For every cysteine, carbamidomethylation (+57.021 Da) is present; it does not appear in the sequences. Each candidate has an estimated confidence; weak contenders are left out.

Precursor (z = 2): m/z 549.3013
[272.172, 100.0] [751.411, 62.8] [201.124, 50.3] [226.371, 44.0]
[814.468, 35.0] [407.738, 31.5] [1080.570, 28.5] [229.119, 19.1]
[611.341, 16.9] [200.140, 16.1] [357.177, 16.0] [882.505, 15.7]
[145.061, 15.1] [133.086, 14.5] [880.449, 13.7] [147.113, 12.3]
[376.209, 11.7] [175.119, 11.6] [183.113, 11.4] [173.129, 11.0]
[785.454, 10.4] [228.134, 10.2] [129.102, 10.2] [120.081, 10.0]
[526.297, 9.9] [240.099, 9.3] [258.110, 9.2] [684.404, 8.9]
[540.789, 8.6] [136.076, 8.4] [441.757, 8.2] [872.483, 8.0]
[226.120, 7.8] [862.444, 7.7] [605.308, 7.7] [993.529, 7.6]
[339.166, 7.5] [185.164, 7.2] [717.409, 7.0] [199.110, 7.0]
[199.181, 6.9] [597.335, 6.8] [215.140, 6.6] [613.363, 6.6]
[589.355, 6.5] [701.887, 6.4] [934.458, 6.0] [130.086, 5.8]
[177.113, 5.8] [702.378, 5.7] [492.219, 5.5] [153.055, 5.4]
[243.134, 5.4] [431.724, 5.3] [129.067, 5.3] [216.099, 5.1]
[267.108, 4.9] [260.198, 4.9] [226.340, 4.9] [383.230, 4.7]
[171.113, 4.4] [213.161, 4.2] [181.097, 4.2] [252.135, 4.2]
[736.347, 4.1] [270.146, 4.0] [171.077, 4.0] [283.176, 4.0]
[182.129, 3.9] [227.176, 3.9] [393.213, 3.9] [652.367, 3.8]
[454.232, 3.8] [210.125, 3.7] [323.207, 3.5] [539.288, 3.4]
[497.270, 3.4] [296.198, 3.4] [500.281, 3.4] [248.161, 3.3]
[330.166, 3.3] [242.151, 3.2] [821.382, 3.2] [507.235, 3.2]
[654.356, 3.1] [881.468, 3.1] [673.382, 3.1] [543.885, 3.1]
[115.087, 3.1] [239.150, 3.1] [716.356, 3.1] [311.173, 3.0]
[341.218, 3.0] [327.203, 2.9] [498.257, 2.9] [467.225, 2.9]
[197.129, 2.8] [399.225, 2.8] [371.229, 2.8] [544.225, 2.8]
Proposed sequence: SGAPTALLDPR
Confidence: 0.99
PTMs: none
Molecular formula: C47H80N14O16
Calculated monoisotopic mass: 1096.5877 Da
Precursor error: +0.3 ppm
Explained intensity: 26%
Cleavages seen: 8 of 10
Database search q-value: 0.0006
Protein match: Dedicator of cytokinesis protein 8 (DOCK8, Q8NF50)
Residues: 868-878
Taxon: Homo sapiens
Peak assignments: 272.172 = y2 | 611.341 = int(PTALLD) | 882.505 = y8 | 145.061 = b2 | 175.119 = y1 | 785.454 = y7 | 684.404 = y6 | 540.789 = p-NH3^2 | 441.757 = y8^2 | 226.120 = int(GAP) | 993.529 = y10-NH3 | 613.363 = y5 | 216.099 = b3 | 383.230 = int(PTAL) | 252.135 = int(APT-H2O) | 270.146 = int(APT) | 497.270 = y10-NH3^2 | 500.281 = y4 | 467.225 = b6-H2O

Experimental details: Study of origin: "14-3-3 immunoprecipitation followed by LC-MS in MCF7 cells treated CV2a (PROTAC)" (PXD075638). Sample species: Homo sapiens. Recorded for this sample: strain: MCF7; material: cells; extract: pan-14-3-3 immunoprecipitation. Enzyme used for proteolysis: trypsin. Tandem mass spectra were obtained on Orbitrap Exploris 480 by means of HCD fragmentation.